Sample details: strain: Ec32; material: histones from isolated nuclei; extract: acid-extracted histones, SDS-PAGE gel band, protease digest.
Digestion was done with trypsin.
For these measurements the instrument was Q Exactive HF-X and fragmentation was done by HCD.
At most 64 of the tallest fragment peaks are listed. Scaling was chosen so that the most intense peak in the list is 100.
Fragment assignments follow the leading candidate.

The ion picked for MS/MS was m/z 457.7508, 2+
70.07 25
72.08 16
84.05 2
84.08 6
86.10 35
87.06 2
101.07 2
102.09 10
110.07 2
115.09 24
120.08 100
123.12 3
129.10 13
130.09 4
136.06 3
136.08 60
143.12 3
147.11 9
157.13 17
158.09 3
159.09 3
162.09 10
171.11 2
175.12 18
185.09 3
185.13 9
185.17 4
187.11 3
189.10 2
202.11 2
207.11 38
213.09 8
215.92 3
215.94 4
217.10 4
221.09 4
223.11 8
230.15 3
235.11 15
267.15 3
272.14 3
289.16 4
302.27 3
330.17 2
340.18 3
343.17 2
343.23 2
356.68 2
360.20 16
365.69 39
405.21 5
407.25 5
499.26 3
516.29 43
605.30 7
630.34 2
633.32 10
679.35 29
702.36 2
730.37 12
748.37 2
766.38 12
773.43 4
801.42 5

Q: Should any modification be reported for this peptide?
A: Negative.

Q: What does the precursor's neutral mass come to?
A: Mass (neutral) 913.487 Da, computed as (m/z − 1.00728) × 2.

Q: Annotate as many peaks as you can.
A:
- 70.07: Imm-P
- 84.05: Imm-E-H2O
- 86.10: Imm-L/I
- 157.13: a2
- 158.09: y1-NH3
- 175.12: y1
- 185.13: b2
- 330.17: DLT internal
- 356.68: y6-H2O²⁺
- 365.69: y6²⁺
- 405.21: y3
- 633.32: y5
- 730.37: y6

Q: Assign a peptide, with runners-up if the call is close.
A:
1. IAPDLTER | 0.98
Another precursor seems to contribute: FSYGVANR, charge 2, m/z 457.23; its peaks: b2 235.11, y2 289.16, y3 360.20, y5 516.29, y6 679.35, y7 766.38